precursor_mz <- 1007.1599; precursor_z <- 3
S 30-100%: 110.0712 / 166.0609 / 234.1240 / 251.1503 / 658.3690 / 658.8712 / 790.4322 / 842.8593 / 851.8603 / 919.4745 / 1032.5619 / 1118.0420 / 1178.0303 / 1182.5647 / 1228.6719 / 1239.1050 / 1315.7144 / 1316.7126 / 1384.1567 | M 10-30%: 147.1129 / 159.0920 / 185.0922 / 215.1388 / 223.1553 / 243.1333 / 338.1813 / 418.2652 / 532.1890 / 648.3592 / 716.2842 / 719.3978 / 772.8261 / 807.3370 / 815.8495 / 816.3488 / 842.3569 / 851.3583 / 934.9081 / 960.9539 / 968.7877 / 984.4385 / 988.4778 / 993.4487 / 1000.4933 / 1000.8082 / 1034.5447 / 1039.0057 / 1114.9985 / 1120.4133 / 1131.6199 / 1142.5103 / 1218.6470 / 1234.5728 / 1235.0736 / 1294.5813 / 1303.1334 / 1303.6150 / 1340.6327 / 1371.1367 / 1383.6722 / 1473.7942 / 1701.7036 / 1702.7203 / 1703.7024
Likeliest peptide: ELATQLEGTGVTC(+45.99)YAAHPGPVNSELFLR
Confidence: fairly high, 90%
Mods: methylthio (MMTS) blocking on C13 | Elemental formula: C132H207N35O42S2 | Share of listed intensity explained: 21% | Bond coverage: 10 of 27 | Precursor neutral mass: 3018.458 Da
Peak annotations:
Imm-H 110.0712
a_2 215.1388
b_2 243.1333
y_17^2+ 960.9539
b_10 1000.4933
y_19^2+ 1039.0057
y_21^2+ 1118.0420
y_10 1131.6199
y_22^2+ 1182.5647
y_11 1228.6719
y_23^2+ 1239.1050
y_24^2+ 1303.1334

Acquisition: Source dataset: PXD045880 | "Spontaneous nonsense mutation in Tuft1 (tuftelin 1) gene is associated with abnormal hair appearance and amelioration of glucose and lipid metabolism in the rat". The origin of the sample is Rattus norvegicus. Conditions of this sample: strain: BXH6 recombinant inbred; material: liver; genotype: Tuft1 nonsense mutant. Proteins were cut into peptides with trypsin. Instrument: Orbitrap Exploris 480, HCD.